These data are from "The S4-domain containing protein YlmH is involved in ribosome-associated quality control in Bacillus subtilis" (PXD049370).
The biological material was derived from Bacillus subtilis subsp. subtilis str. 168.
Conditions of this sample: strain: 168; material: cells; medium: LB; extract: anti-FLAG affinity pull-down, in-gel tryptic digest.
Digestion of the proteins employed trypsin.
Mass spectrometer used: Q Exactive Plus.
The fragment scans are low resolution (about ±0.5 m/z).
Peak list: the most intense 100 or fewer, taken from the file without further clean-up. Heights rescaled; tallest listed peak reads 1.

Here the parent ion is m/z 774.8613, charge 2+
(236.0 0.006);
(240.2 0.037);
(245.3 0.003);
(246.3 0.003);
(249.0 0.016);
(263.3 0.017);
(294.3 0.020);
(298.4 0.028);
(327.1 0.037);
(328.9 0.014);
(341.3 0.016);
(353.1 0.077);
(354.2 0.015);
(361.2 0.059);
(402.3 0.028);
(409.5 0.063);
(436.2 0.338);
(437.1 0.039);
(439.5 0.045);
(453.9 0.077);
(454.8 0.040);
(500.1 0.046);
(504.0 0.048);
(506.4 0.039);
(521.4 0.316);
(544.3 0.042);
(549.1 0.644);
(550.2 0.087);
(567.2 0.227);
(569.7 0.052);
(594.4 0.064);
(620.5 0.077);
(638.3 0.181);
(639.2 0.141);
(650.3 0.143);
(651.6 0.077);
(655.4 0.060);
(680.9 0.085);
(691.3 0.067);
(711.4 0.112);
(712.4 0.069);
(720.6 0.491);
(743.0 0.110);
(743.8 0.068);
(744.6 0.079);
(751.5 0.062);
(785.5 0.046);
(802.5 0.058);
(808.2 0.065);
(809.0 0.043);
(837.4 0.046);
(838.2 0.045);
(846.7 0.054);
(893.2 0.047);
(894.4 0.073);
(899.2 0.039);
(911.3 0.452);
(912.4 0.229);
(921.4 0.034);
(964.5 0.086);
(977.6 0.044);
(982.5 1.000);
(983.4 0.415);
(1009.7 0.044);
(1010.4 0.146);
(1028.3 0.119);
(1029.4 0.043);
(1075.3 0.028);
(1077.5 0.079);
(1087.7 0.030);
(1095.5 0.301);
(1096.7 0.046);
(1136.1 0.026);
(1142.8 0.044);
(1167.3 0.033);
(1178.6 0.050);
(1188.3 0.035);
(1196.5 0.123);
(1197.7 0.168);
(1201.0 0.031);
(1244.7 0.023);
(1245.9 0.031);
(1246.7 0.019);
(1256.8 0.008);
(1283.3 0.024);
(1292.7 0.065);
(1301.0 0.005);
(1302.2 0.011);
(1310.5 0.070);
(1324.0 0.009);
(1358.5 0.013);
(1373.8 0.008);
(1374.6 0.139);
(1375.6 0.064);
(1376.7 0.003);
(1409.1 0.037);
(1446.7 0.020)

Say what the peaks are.
mz,ion
361.2,y3 +GER
521.4,y4 +C[+57.0215]
650.3,y5 +E
911.3,y7 +C[+57.0215]T
982.5,y8 +A
1095.5,y9 +L
1196.5,y10 +T
655.4,y11^2 +I
240.2,b2 +[+26.0157]-VN
353.1,b3 +I
567.2,b5 +TL
638.3,b6 +A
1028.3,b9 +C[+57.0215]TE
1374.6,b12 +C[+57.0215]GE
964.5,y8-H2O
1077.5,y9-H2O
1178.6,y10-H2O
436.2,b4-H2O
620.5,b6-H2O
1010.4,b9-H2O
354.2,b3 iso1
912.4,y7 iso1
983.4,y8 iso1
1029.4,b9 iso1
1096.7,y9 iso1
1375.6,b12 iso1

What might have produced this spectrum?
[+26.0157]-VNITLAC[+57.0215]TEC[+57.0215]GER
Probability: 90%
Other contenders: n/a

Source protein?
Large ribosomal subunit protein bL33A (rpmGA, P56849), residues 3 to 15.

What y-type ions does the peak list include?
y3, y4, y5, y7, y8, y9, y10 and y11.